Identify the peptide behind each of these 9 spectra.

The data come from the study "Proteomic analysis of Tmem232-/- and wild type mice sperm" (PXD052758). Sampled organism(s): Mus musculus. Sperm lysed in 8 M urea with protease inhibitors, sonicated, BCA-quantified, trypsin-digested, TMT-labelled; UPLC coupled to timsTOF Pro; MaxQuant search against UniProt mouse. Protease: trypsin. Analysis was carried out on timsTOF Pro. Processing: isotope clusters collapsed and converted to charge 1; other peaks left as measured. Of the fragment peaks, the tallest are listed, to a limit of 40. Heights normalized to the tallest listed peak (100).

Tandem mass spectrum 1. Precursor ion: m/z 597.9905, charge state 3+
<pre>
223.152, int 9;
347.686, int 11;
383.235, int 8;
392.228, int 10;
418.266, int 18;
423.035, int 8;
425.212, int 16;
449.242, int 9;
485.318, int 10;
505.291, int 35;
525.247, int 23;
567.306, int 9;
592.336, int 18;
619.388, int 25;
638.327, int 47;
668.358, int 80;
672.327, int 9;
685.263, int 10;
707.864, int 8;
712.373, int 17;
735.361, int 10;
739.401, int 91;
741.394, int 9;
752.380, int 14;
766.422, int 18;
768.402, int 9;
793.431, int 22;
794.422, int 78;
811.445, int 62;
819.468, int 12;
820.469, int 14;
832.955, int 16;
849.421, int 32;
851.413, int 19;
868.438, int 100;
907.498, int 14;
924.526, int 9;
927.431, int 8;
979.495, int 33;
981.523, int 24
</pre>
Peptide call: QLYHLGVIEAYSGLTK (90%)
Modified residues: none
Molecular formula: C83H130N20O24
Backbone bonds with an ion: 7 of 15
Protein: ATP-dependent RNA helicase A (Dhx9, O70133)
Observed mass: 1790.950 Da
Identified fragments: 418.266: y4; 505.291: y5 +S; 668.358: y6 +Y; 739.401: y7 +A; 868.438: y8 +E; 981.523: y9 +I; 712.373: b6; 811.445: b7 +V; 924.526: b8 +I; 851.413: y8-NH3; 525.247: b4-NH3; 638.327: b5-NH3; 347.686: b6-H2O^2+; 793.431: b7-H2O; 794.422: b7-NH3; 907.498: b8-NH3

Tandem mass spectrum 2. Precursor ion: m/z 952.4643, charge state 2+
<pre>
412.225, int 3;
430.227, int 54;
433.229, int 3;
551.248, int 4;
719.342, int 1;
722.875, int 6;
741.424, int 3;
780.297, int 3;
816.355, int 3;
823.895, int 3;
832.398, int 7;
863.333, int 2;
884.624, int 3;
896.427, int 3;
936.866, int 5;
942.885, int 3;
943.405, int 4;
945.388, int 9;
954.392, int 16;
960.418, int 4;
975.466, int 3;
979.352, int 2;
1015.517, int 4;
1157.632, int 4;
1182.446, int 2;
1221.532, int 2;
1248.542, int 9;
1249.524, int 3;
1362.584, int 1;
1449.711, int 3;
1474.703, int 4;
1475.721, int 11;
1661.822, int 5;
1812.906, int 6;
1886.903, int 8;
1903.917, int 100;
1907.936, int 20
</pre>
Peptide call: IEC(+57.02)GC(+57.02)KDTQGVLIPADK (90%)
Modified residues: carbamidomethylation on C3 and carbamidomethylation on C5
Molecular formula: C79H134N22O28S2
Backbone bonds with an ion: 5 of 16
Observed mass: 1902.914 Da
Identified fragments: 430.227: y4; 722.875: y13^2+; 1661.822: y15 +C(+57.02)G; 863.333: b7; 1248.542: b11; 1474.703: b13 +LI; 412.225: y4-H2O; 1903.917: p

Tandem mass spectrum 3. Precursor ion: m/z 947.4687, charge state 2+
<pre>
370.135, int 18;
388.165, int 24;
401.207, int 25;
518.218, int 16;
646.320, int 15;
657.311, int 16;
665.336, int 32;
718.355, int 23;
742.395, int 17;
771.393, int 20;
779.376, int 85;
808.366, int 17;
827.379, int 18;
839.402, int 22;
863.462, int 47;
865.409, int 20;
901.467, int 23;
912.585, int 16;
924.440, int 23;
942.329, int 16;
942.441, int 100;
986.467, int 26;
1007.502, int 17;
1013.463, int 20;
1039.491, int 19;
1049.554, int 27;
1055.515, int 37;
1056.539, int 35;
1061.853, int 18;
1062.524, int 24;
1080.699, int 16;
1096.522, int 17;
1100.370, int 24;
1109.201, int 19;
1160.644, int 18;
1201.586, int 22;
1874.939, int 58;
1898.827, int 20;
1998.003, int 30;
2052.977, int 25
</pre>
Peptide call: FLTGSWFLYNFGTAGGR (90%)
Modified residues: none
Molecular formula: C91H124N22O23
Backbone bonds with an ion: 4 of 16
Protein: Cation channel sperm-associated auxiliary subunit beta (Catsperb, A2RTF1)
Observed mass: 1892.923 Da
Identified fragments: 665.336: y7; 779.376: y8 +N; 942.441: y9 +Y; 1055.515: y10 +L; 839.402: b7; 924.440: y9-H2O; 865.409: y16-NH3^2+

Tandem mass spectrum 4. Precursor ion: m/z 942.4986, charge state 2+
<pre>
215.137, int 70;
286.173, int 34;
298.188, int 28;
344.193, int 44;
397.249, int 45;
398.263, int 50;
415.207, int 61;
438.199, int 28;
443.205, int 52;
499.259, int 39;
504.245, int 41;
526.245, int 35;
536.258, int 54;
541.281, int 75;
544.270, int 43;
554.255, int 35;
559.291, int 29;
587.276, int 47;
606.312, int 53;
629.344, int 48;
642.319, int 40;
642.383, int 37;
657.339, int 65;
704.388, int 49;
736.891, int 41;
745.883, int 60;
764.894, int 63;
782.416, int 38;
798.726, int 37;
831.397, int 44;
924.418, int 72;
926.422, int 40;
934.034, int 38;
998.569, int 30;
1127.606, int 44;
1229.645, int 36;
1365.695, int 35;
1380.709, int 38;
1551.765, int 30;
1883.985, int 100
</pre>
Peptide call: TLAEELTQTQQMLLHK (90%)
Modified residues: none
Molecular formula: C81H138N22O27S
Backbone bonds with an ion: 4 of 15
Protein: Tyrosine-protein kinase Fer (Fer, P70451)
Observed mass: 1882.983 Da
Identified fragments: 397.249: y3 +LHK; 215.137: b2 +TL; 286.173: b3 +A; 657.339: b6 +EEL; 526.245: b5-H2O; 629.344: a6

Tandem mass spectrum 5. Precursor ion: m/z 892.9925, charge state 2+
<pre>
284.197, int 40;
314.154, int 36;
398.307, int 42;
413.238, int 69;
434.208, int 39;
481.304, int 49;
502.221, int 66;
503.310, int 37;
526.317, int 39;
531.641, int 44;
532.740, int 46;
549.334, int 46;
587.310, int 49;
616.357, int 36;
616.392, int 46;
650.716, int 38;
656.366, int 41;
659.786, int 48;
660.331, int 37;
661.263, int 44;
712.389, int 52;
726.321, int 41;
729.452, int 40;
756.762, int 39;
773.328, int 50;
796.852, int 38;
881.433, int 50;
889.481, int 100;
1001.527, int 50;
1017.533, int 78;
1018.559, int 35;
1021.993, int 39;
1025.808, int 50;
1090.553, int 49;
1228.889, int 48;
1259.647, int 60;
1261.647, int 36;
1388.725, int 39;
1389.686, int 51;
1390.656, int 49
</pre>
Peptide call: LAVIEEIQC(+57.02)LVQELK (99%)
Modified residues: carbamidomethylation on C9
Molecular formula: C79H137N19O25S
Backbone bonds with an ion: 7 of 14
Protein: Cilia- and flagella-associated protein 44 (Cfap44, E9Q5M6)
Observed mass: 1783.970 Da
Identified fragments: 616.357: y5; 729.452: y6 +L; 889.481: y7 +C(+57.02); 1017.533: y8 +Q; 1259.647: y10 +EI; 1388.725: y11 +E; 284.197: b3 +LAV; 526.317: b5 +IE; 413.238: int. AVIE

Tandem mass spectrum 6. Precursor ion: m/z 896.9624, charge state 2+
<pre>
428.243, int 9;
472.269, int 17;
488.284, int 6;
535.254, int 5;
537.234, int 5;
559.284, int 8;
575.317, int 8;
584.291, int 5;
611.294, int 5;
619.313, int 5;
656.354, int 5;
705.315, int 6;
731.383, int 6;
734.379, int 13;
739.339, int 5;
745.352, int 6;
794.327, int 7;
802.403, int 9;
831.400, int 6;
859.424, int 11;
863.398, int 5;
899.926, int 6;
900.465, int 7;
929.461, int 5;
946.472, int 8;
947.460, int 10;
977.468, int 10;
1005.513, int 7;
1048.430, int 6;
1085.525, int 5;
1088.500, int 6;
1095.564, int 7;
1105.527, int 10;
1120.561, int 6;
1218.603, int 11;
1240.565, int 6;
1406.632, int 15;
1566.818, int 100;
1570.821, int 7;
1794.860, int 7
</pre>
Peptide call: IISNFLQENNSSLWK (90%)
Modified residues: none
Molecular formula: C81H125N21O25
Backbone bonds with an ion: 5 of 14
Protein: Leucine rich repeat containing 74A (Lrrc74a, A0A1Y7VMD6)
Observed mass: 1791.910 Da
Identified fragments: 734.379: y6; 977.468: y8 +EN; 1105.527: y9 +Q; 1218.603: y10 +L; 428.243: b4; 575.317: b5 +F; 831.400: y7-NH3; 1088.500: y9-NH3

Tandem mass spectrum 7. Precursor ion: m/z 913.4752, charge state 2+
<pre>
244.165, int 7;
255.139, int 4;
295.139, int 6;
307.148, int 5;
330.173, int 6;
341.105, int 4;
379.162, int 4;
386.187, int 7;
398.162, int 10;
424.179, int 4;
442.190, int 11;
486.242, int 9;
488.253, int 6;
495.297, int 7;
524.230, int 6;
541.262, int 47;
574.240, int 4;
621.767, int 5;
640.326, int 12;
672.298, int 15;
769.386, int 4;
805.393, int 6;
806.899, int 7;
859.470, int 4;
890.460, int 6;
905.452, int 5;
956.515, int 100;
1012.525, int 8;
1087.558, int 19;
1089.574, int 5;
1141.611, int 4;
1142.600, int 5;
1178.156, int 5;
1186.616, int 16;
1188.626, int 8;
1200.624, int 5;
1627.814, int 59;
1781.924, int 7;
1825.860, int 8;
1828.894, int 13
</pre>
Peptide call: VVPTNEVMPGGETLNLR (90%)
Modified residues: none
Molecular formula: C78H132N22O26S
Backbone bonds with an ion: 5 of 16
Protein: Intermembrane lipid transfer protein VPS13A (Vps13a, Q5H8C4)
Observed mass: 1824.936 Da
Identified fragments: 859.470: y8; 956.515: y9 +P; 1087.558: y10 +M; 1186.616: y11 +V; 1627.814: y15; 640.326: b6; 805.393: y15-H2O^2+; 442.190: int. PTNE; 541.262: int. PTNEV; 672.298: int. PTNEVM

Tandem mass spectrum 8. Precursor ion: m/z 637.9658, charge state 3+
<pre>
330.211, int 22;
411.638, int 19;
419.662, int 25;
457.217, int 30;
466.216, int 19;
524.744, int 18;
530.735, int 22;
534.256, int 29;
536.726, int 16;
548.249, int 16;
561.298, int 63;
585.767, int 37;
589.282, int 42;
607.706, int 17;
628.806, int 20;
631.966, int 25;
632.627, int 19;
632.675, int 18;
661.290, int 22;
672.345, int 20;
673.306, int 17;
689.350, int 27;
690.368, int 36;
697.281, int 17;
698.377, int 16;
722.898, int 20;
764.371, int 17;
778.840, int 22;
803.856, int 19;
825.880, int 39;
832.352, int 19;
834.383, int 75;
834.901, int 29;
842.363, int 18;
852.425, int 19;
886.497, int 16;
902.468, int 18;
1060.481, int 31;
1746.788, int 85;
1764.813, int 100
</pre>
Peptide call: FPLSFHSDEYQDALSR (90%)
Modified residues: none
Molecular formula: C86H122N22O28
Backbone bonds with an ion: 7 of 15
Protein: N-acetylgalactosamine-6-sulfatase (Galns, Q571E4)
Observed mass: 1910.876 Da
Identified fragments: 561.298: y5; 689.350: y6 +Q; 852.425: y7 +Y; 834.383: y14^2+; 1764.813: y15 +P; 466.216: b8^2+; 1060.481: b9 +E; 530.735: b9^2+; 825.880: b14^2+; 1746.788: y15-H2O; 457.217: b8-H2O^2+; 631.966: p-H2O^3+

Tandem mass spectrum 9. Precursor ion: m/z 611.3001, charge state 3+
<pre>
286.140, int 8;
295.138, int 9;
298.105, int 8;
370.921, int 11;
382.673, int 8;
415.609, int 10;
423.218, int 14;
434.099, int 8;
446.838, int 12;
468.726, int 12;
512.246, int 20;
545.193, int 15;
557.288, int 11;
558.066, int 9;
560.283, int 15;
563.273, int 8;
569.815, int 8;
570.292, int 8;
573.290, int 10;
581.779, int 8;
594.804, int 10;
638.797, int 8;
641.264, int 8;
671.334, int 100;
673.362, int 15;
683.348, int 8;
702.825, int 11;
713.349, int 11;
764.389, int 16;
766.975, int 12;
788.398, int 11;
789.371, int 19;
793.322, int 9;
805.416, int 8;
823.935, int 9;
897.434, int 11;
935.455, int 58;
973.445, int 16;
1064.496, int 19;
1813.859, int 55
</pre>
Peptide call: DAIKENPEFDLHFEK (99%)
Modified residues: none
Molecular formula: C83H122N20O27
Backbone bonds with an ion: 9 of 14
Protein: Exocyst complex component 1 (Exoc1, Q8R3S6)
Observed mass: 1830.878 Da
Identified fragments: 423.218: y3 +FEK; 560.283: y4 +H; 673.362: y5 +L; 788.398: y6 +D; 935.455: y7 +F; 1064.496: y8 +E; 702.825: y11^2+ +ENP; 557.288: b5; 671.334: b6 +N; 897.434: b8 +PE